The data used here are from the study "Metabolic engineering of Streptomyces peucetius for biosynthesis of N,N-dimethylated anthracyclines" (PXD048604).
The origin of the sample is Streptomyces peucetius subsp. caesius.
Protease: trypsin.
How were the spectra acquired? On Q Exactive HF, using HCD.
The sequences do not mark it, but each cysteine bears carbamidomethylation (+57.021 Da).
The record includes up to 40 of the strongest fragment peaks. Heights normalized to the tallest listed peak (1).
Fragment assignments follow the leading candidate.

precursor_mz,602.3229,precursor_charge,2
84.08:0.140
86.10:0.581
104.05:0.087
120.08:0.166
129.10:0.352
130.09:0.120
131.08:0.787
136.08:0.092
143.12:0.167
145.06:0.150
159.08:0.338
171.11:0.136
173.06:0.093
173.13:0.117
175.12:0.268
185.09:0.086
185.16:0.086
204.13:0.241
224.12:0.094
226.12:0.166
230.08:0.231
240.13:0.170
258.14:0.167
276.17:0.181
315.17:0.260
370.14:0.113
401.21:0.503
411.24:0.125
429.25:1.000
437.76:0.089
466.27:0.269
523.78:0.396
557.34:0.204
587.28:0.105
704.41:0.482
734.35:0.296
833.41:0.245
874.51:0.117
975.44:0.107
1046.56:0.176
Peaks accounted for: 175.12 y(1) | 401.21 y(3) | 587.28 y(5) | 734.35 y(6) | 833.41 y(7) | 171.11 b(2) | 258.14 b(3) | 240.13 b(3)-H2O | 143.12 a(2) | 86.10 immonium L/I | 120.08 immonium F
Candidate: LGSIVFADPER - 0.99
Precursor mass error: +1.4 ppm
Matched intensity: 29%
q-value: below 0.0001